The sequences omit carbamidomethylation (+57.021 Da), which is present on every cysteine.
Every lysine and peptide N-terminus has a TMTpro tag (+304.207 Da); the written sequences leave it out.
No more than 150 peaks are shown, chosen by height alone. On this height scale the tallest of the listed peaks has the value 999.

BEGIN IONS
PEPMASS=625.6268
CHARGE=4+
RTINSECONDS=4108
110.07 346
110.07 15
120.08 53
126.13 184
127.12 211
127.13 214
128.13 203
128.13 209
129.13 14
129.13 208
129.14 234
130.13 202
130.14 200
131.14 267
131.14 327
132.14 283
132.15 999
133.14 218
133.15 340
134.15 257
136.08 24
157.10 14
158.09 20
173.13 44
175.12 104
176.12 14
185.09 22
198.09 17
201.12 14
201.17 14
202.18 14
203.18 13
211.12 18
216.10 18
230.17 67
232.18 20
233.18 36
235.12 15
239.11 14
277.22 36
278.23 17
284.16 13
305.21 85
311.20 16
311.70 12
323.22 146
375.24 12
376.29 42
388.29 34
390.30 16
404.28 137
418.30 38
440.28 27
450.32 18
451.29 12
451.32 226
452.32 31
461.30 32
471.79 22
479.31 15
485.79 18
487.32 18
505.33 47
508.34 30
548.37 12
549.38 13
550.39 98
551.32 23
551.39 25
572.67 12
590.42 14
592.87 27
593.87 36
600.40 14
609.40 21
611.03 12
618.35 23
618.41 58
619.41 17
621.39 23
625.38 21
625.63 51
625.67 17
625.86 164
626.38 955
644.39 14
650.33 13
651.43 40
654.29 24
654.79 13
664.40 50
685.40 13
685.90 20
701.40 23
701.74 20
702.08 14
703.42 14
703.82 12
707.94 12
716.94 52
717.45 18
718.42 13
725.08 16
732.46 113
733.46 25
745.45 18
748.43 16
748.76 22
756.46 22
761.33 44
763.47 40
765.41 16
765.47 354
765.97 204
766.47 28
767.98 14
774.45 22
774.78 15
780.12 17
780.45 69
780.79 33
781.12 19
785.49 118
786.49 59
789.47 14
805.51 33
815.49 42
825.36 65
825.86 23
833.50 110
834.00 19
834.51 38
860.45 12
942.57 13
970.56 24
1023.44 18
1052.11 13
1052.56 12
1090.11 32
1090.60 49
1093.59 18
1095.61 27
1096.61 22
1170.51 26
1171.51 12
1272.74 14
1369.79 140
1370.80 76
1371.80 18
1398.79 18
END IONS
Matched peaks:
175.12,y(1)
375.24,y(3)
785.49,y(7)
609.40,y(8)++
716.94,y(10)++
765.47,y(11)++
418.30,b(1)
505.33,b(2)
618.41,b(3)
732.46,b(4)
833.50,b(5)
970.56,b(6)
485.79,b(6)++
158.09,y(1)-NH3
707.94,y(10)-H2O++
756.46,y(11)-H2O++
487.32,b(2)-H2O
600.40,b(3)-H2O
815.49,b(5)-H2O
390.30,a(1)
590.42,a(3)
805.51,a(5)
942.57,a(6)
625.63,precursor++++
745.45,int PSQK
110.07,H immonium
305.21,whole tag
126.13,tag reporter
127.12,tag reporter
127.13,tag reporter
128.13,tag reporter
128.13,tag reporter
129.13,tag reporter
129.13,tag reporter
129.14,tag reporter
130.13,tag reporter
130.14,tag reporter
131.14,tag reporter
131.14,tag reporter
132.14,tag reporter
132.15,tag reporter
133.14,tag reporter
133.15,tag reporter
134.15,tag reporter
176.12,y(1) 13C
619.41,b(3) 13C
717.45,y(10)++ 13C
733.46,b(4) 13C
765.97,y(11)++ 13C
766.47,y(11)++ 13C2
786.49,y(7) 13C
834.51,b(5) 13C
Hits:
1. LSINTHPSQKPLSITVR (almost certain)
Chemical formula: C99[13C]14H193N27[15N]4O31
Share of listed intensity explained: 63%
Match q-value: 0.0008
Source protein: Complement C3 (C3, P01024)
Position in protein: 409-425

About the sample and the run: The biological source of the sample is Homo sapiens. Cleaved with trypsin. Measured on Orbitrap Exploris 480 (HCD).